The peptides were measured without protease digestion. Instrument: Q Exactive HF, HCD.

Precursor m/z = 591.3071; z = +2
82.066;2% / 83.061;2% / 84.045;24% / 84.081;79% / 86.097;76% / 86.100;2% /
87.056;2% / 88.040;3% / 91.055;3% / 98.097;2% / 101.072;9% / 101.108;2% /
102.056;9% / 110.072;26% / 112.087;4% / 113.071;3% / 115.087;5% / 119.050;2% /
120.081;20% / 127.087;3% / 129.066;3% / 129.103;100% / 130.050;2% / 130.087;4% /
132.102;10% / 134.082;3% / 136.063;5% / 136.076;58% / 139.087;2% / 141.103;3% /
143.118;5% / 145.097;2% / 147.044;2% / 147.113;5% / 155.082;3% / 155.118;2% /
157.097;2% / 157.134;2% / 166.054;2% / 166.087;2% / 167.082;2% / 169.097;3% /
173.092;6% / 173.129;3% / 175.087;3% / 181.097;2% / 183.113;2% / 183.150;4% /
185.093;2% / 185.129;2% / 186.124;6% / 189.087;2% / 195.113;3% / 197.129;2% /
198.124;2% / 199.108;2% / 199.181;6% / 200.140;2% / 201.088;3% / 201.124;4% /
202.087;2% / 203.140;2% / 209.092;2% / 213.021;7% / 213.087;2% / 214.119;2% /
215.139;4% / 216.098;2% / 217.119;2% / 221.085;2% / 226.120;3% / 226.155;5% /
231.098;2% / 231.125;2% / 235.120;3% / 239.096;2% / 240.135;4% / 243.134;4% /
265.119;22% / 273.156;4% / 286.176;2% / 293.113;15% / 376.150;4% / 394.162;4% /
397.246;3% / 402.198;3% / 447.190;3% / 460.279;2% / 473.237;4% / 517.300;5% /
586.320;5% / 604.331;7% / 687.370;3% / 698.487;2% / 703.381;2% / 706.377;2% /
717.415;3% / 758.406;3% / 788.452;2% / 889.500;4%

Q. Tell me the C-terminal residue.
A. It is leucine or isoleucine (L/I).

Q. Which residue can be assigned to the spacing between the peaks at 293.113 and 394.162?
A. Between the peaks lies a gap of 101.049, matching threonine (T), for which the residue mass is 101.048.

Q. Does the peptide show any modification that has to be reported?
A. No modification to report.

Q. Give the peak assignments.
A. 132.102 -> y1 +L, 203.140 -> y2 +A, 460.279 -> y4 +KE, 517.300 -> y5 +G, 604.331 -> y6 +S, 717.415 -> y7 +L, 788.452 -> y8 +A, 889.500 -> y9 +T, 293.113 -> b2 +YE, 394.162 -> b3 +T, 185.129 -> y2-H2O, 586.320 -> y6-H2O, 376.150 -> b3-H2O, 447.190 -> b4-H2O, 265.119 -> a2, 273.156 -> internal-SGK, 286.176 -> internal-TAL, 402.198 -> internal-SGKE, 84.045 -> imm(E-H2O), 84.081 -> imm(K-NH3), 86.097 -> imm(L/I), 101.108 -> imm(K), 102.056 -> imm(E), 136.076 -> imm(Y)

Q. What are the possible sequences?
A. YETALSGKEAL - near certain, 99%